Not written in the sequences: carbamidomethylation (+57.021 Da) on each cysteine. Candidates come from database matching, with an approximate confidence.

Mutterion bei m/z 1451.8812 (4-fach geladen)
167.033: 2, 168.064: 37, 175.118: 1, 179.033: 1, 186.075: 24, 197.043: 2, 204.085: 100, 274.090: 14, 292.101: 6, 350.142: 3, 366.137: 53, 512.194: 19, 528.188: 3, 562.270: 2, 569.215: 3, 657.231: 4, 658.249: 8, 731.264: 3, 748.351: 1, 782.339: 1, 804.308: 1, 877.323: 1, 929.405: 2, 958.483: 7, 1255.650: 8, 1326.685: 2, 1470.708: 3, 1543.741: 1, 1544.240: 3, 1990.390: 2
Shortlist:
- NPNNDQVFPNGTLAPSIPIWGGSWR with an N-glycan of about 3065 Da, composition not settled, taking the precursor as the M+2 isotope peak [strong, 90%]
Neutral mass: 5803.496 Da
Marked peaks: HexNAc 204.085 | HexHexNAc 366.137 | HexNAc-2H2O 168.064 | HexNAc-H2O 186.075 | HexHexNAcFuc 512.194 | NeuAc-H2O 274.090 | y11 1255.650 | y8 958.483 | NeuAc 292.101 | HexHexNAcNeuAc 657.231 | Y1+Fuc 2+ 13C 1544.240 | Y1 2+ 1470.708 | Hex2HexNAc 528.188 | b8 929.405 | y12 1326.685 | y5 562.270 | Y1+Fuc 2+ 1543.741 | y1 175.118 | b7 782.339 | y6 748.351

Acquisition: Digest: trypsin. MS/MS fragmentation: HCD.